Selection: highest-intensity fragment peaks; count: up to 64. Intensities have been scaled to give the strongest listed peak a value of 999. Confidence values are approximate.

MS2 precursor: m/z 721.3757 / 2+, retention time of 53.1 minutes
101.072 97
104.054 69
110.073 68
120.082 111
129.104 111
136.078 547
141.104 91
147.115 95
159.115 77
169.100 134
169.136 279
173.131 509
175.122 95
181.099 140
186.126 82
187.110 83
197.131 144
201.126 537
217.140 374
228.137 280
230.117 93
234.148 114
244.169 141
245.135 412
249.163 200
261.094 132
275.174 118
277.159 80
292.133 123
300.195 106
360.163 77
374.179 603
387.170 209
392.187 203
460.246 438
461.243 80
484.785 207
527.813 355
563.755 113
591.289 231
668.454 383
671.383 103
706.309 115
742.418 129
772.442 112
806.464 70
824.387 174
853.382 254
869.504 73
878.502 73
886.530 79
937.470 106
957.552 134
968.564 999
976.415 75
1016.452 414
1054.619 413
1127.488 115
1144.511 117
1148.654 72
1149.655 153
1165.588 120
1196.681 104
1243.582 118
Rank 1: YLDLIANEESFK (prob. 90%)
Precursor mass error: +16.1 ppm; Intensity explained: 20%; Backbone bonds with an ion: 5 of 11; Observed mass: 1440.737 Da; Order not shown by the fragments: Y1-L2, A6-F11
Assigned peaks:
120.082: immonium F
129.104: y1-H2O
136.078: immonium Y
147.115: y1
249.163: a2
277.159: b2
374.179: b3-H2O
392.187: b3
671.383: b6-H2O
824.387: y7
937.470: y8
1165.588: y10
Looks chimeric with: SIVQYFDMPESK (2+, m/z 722.35): b2 201.126, y2 234.148, b3 300.195, y4 460.246, y5 591.289, y7 853.382, y8 1016.452, y9 1144.511, y10 1243.582

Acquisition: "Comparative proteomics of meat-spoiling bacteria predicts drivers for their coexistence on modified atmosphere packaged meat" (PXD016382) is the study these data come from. The sample: material: bacterial cells; medium: meat simulation medium; time: exponential growth phase. Digest: trypsin. Fragmentation by HCD; spectra measured on Q Exactive HF-X.